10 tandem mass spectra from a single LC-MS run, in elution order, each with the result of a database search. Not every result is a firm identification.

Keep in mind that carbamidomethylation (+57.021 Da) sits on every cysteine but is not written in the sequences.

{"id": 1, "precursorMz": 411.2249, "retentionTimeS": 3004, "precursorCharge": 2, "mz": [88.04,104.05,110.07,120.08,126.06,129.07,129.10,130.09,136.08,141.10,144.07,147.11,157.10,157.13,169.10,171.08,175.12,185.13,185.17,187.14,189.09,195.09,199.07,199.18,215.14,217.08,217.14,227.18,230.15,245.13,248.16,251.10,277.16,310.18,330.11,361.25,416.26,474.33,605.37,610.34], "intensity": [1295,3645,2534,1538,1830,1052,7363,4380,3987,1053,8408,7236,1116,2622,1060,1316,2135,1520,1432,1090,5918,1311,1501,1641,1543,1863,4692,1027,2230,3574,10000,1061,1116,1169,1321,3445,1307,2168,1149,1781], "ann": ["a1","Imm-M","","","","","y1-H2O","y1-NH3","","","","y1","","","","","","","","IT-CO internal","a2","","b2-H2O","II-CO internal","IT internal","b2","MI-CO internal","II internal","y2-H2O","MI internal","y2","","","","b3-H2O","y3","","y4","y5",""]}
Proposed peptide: DTMIITK
Probability correct: 95%
Lower-ranked matches: none found
Mods: none | Calculated monoisotopic mass: 820.4364 Da | Source protein: DNA polymerase III, beta subunit (dnaN, D5RFT5) | Protein positions: 233-239

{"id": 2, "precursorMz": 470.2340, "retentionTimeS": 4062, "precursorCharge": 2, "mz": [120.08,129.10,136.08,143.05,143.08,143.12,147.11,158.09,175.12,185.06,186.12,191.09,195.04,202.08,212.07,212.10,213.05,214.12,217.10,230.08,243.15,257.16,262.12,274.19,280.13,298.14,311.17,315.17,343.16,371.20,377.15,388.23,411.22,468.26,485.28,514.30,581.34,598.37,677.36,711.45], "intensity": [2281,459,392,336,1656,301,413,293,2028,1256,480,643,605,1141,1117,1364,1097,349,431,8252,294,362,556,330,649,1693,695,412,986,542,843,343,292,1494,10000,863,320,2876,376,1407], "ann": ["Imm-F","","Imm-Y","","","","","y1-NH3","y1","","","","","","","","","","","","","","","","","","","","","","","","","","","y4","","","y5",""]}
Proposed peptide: FDYPLER
Probability correct: 35%
Lower-ranked matches: SMFNDVVK 25%
More than one sequence is compatible with the scan.
Likely interfering peptide: DNLLPNVR, 2+, precursor 470.76. Ions: b2 at 230.08 | y2 at 274.19 | b3 at 343.16 | y3 at 388.23 | y4 at 485.28 | y5 at 598.37 | y6 at 711.45

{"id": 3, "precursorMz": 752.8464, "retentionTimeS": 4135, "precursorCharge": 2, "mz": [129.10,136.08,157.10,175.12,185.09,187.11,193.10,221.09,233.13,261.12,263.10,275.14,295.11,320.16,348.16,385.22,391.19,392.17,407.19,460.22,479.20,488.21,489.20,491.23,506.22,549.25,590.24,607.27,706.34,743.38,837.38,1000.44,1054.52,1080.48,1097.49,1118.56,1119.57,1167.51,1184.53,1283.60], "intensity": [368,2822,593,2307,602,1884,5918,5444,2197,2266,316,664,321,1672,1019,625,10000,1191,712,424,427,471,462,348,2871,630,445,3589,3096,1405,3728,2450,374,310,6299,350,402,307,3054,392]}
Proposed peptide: unassigned
A peptide near this m/z would explain some peaks: GYVSPYMVTDSER, 2+, precursor 752.34. Ions: y1 at 175.12 | b2 at 221.09 | b3 at 320.16 | y3 at 391.19 | b4 at 407.19 | y4 at 506.22 | y5 at 607.27 | y6 at 706.34 | y7 at 837.38 | y8 at 1000.44 | y9 at 1097.49 | y10 at 1184.53 | y11 at 1283.60

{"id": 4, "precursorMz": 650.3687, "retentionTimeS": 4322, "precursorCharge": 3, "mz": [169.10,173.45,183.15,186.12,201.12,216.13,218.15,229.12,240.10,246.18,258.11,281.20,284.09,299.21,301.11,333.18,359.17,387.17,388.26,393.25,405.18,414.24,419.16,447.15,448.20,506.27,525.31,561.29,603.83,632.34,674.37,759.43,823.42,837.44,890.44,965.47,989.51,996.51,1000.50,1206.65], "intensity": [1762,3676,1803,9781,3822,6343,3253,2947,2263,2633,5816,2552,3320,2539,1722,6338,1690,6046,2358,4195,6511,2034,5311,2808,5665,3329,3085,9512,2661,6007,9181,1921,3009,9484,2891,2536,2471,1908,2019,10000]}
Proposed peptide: unidentified
A peptide near this m/z would explain some peaks: GKIDLSKPLEDNIHAVAK, 3+, precursor 650.03. Ions: b2 at 186.12 | y2 at 218.15 | b3 at 299.21 | y4 at 388.26 | b4 at 414.24 | y5 at 525.31 | y9 at 996.51 | y11 at 1206.65

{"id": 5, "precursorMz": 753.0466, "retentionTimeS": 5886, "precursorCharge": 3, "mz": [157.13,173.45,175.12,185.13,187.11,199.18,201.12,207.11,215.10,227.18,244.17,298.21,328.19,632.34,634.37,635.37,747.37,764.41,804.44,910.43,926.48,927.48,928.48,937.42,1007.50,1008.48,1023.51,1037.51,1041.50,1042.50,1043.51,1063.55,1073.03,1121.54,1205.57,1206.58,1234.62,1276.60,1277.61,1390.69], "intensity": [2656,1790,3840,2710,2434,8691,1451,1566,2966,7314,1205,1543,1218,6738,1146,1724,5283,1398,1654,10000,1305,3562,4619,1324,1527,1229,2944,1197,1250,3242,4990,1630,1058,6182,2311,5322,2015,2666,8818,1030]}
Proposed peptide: no confident match

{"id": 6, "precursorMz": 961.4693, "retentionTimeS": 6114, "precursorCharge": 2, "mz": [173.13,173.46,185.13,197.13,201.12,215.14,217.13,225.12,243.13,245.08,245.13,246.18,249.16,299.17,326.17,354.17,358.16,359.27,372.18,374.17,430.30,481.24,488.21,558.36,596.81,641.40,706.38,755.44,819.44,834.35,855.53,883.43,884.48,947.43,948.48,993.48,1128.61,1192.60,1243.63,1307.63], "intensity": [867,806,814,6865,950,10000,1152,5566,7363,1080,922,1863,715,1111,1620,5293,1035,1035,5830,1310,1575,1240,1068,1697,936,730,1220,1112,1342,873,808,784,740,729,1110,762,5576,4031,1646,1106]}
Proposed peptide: no confident match
A peptide near this m/z would explain some peaks: EIELEDPFENM(+15.99)GAALVK, 2+, precursor 960.97. Ions: b2 at 243.13 | y2 at 246.18 | y3 at 359.27 | b3 at 372.18 | y4 at 430.30 | y6 at 558.36 | y8 at 819.44 | y9 at 948.48 | y11 at 1192.60 | y12 at 1307.63

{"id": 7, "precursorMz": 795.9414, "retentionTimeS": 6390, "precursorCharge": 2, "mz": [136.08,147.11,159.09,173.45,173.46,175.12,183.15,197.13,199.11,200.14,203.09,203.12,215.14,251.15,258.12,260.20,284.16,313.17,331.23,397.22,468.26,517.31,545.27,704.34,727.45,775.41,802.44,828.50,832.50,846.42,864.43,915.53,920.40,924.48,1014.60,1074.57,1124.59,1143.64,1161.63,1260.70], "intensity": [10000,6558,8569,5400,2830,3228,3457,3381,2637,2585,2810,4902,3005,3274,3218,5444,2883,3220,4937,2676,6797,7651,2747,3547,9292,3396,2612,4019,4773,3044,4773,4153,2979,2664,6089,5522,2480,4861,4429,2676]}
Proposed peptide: no peptide assigned

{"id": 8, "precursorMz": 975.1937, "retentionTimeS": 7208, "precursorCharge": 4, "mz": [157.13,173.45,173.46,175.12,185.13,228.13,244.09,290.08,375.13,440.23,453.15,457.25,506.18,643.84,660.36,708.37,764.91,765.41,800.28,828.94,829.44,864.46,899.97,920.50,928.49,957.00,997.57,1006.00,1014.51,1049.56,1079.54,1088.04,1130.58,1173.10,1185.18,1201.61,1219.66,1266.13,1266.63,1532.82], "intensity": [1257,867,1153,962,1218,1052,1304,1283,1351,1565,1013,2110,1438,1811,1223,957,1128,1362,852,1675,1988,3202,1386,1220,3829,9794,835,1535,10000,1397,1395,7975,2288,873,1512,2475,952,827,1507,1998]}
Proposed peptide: no peptide assigned

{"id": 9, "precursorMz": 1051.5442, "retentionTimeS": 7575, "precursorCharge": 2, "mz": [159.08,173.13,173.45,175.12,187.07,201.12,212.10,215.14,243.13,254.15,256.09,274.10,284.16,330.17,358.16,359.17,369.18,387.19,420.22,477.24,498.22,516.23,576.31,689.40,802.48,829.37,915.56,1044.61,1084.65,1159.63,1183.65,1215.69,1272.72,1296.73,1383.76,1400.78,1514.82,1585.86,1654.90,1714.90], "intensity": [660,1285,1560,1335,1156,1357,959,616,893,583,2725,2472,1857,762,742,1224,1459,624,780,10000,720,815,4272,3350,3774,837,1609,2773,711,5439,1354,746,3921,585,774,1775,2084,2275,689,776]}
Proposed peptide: unknown
A peptide near this m/z would explain some peaks: DASLEANQIDEILLVGGSTR, 2+, precursor 1051.04. Ions: y1 at 175.12 | b2 at 187.07 | b3 at 274.10 | b4 at 387.19 | y4 at 420.22 | y5 at 477.24 | b5 at 516.23 | y6 at 576.31 | y7 at 689.40 | y8 at 802.48 | b8 at 829.37 | y9 at 915.56 | y10 at 1044.61 | y11 at 1159.63 | y12 at 1272.72 | y13 at 1400.78 | y14 at 1514.82 | y15 at 1585.86 | y16 at 1714.90

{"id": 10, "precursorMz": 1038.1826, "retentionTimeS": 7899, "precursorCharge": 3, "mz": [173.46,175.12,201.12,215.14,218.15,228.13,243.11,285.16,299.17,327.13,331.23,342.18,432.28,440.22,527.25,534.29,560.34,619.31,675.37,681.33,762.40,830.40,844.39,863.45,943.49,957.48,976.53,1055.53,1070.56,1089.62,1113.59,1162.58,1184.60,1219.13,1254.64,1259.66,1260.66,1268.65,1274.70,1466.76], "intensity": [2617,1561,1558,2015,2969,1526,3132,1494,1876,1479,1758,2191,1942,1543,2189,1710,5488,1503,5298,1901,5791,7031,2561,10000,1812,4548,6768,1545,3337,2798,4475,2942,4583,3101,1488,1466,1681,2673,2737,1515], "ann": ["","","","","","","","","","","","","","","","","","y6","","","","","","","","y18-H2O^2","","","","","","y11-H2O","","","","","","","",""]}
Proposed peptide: VIGVGGGGGNAINDMLYSGVTGVEYIAANTDK
Probability correct: 30%
Lower-ranked matches: none found

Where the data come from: The sample derives from Fusobacterium nucleatum subsp. nucleatum ATCC 23726. Sample details: strain: ATCC 23726; material: cells; genome: NZ_CP028109.1. Proteins were cut into peptides with trypsin. The peptide ions were fragmented by HCD; the mass spectrometer was Orbitrap Fusion.